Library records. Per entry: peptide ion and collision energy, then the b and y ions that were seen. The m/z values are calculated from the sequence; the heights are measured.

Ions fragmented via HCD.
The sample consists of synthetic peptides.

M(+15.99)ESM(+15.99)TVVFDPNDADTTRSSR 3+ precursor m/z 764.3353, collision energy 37
175.119/5.0 [y1] | 277.085/10.0 [b2] | 349.183/3.0 [y3] | 354.193/12.0 [y6^2] | 364.117/4.0 [b3] | 411.707/1.0 [y7^2] | 447.225/22.0 [y8^2] | 504.739/2.0 [y9^2] | 561.760/1.0 [y10^2] | 610.287/100.0 [y11^2] |
667.800/2.0 [y12^2] | 707.379/7.0 [y6] | 741.334/5.0 [y13^2] | 790.869/8.0 [y14^2] | 840.403/5.0 [y15^2] | 890.927/3.0 [y16^2] | 893.444/3.0 [y8] | 1008.470/1.0 [y9] | 1122.513/1.0 [y10] | 1219.566/3.0 [y11]

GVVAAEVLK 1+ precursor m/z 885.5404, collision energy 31
147.113/18.0 [y1] | 256.166/33.0 [b3] | 260.197/14.0 [y2] | 327.203/35.0 [b4] | 359.265/31.0 [y3] | 398.240/30.0 [b5] | 488.308/22.0 [y4] | 527.282/100.0 [b6] | 559.345/26.0 [y5] | 626.351/38.0 [b7] |
630.382/25.0 [y6] | 729.451/7.0 [y7] | 739.435/10.0 [b8]

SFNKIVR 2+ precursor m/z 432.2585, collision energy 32
175.119/26.0 [y1] | 235.108/25.0 [b2] | 258.187/4.0 [y4^2] | 274.187/25.0 [y2] | 315.208/29.0 [y5^2] | 349.151/2.0 [b3] | 387.271/58.0 [y3] | 388.742/23.0 [y6^2] | 477.246/1.0 [b4] | 515.366/47.0 [y4] |
590.330/3.0 [b5] | 629.409/100.0 [y5] | 689.398/1.0 [b6] | 776.478/3.0 [y6]

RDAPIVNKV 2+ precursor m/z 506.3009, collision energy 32
118.086/2.0 [y1] | 220.616/2.0 [b4^2] | 246.181/30.0 [y2] | 272.135/8.0 [b2] | 326.692/2.0 [b6^2] | 343.172/12.0 [b3] | 360.224/14.0 [y3] | 440.225/6.0 [b4] | 447.761/2.0 [b8^2] | 459.293/3.0 [y4] |
553.309/97.0 [b5] | 652.378/100.0 [b6] | 766.421/71.0 [b7] | 894.516/4.0 [b8]

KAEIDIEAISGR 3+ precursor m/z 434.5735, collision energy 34
175.119/19.0 [y1] | 200.139/5.0 [b2] | 216.632/3.0 [y4^2] | 232.140/14.0 [y2] | 319.172/100.0 [y3] | 329.182/10.0 [b3] | 400.213/1.0 [b7^2] | 432.257/60.0 [y4] | 442.266/16.0 [b4] | 503.294/89.0 [y5] |
557.293/72.0 [b5] | 632.336/28.0 [y6] | 670.377/29.0 [b6] | 745.420/1.0 [y7] | 799.420/14.0 [b7] | 870.457/7.0 [b8]

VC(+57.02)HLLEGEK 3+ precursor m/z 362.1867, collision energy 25
147.113/16.0 [y1] | 199.086/1.0 [b3^2] | 255.628/2.0 [b4^2] | 276.155/3.0 [y2] | 333.177/22.0 [y3] | 397.165/25.0 [b3] | 413.227/16.0 [y7^2] | 462.219/29.0 [y4] | 493.242/100.0 [y8^2] | 510.249/15.0 [b4] |
575.304/20.0 [y5] | 623.333/3.0 [b5] | 688.388/23.0 [y6] | 809.397/2.0 [b7] | 825.446/2.0 [y7]